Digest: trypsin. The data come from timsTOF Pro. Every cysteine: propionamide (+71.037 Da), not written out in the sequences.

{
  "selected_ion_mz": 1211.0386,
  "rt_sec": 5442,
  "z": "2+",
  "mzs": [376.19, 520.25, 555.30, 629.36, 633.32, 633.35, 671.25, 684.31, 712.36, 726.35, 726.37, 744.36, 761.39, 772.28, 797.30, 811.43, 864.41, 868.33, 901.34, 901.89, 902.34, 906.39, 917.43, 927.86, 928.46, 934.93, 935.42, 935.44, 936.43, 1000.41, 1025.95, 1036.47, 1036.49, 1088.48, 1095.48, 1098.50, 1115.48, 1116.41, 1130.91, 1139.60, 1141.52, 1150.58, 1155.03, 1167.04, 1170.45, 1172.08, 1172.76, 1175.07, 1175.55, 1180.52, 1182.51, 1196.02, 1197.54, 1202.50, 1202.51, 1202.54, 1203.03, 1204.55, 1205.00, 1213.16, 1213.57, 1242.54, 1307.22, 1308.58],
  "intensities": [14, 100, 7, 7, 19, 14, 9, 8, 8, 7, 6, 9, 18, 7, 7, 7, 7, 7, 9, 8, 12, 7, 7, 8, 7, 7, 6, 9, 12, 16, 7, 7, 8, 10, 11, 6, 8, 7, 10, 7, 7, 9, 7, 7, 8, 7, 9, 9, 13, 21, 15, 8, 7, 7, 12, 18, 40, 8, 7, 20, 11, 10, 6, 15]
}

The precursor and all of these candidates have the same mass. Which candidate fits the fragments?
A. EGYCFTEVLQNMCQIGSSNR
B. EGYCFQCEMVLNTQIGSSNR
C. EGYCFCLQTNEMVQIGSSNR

Option A, EGYCFTEVLQNMCQIGSSNR. Counting the matched b and y ions gives 11 for A, 6 for B and 6 for C.

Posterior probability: 99%
Peak annotations: 520.25: y5; 1180.52: y10; 633.32: y6; 761.39: y7; 1000.41: b8; 1308.58: y11; 376.19: y3; 1202.51: p-17^2; 1095.48: b9-18; 901.34: b7; 744.36: y7-17; 935.44: y8; 671.25: b5; 917.43: y8-18; 1036.47: y17^2